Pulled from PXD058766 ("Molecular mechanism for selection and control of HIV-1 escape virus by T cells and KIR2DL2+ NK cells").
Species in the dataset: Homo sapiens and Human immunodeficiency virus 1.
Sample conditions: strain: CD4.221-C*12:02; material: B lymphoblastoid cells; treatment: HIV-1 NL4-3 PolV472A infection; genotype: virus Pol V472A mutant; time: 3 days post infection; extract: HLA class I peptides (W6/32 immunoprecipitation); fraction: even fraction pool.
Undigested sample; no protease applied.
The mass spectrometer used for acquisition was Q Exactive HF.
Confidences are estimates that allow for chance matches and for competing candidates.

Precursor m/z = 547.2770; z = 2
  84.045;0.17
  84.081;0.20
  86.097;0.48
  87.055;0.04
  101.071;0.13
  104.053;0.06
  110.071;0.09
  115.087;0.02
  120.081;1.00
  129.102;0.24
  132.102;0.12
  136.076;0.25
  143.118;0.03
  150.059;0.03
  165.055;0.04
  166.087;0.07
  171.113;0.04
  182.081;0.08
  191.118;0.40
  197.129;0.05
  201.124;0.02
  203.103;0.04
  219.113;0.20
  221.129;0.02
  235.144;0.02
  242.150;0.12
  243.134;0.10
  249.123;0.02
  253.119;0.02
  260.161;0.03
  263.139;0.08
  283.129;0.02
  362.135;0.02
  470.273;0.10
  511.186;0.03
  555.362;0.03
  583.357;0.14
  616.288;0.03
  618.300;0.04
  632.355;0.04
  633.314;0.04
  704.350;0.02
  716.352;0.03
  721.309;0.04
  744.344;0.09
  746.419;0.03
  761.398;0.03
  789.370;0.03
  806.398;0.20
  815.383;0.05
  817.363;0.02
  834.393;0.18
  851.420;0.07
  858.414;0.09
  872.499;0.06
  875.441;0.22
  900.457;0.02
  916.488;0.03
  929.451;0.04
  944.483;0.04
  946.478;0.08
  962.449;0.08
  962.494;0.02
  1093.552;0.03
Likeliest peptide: FANERCLQL (confidence 99%)
Calculated mass: 1092.5386 Da | Error: +0.8 ppm | Share of listed intensity explained: 62% | Backbone bonds with an ion: 8 of 8 | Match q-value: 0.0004 | From protein: Protein Spindly (SPDL1, Q96EA4) | Location: 411-419 | Neutral mass: 1092.539 Da | Stretches of unproven order: none
Matched peaks: 84.045 (immonium E-H2O) | 86.097 (immonium L/I) | 87.055 (immonium N) | 101.071 (immonium Q) | 120.081 (immonium F) | 132.102 (y1) | 191.118 (a2) | 219.113 (b2) | 242.150 (y2-H2O) | 243.134 (y2-NH3) | 260.161 (y2) | 618.300 (b5) | 632.355 (y5) | 721.309 (b6) | 761.398 (y6) | 806.398 (a7) | 817.363 (b7-NH3) | 834.393 (b7) | 858.414 (y7-NH3) | 875.441 (y7) | 929.451 (y8-NH3) | 946.478 (y8) | 962.449 (b8) | 1093.552 (precursor)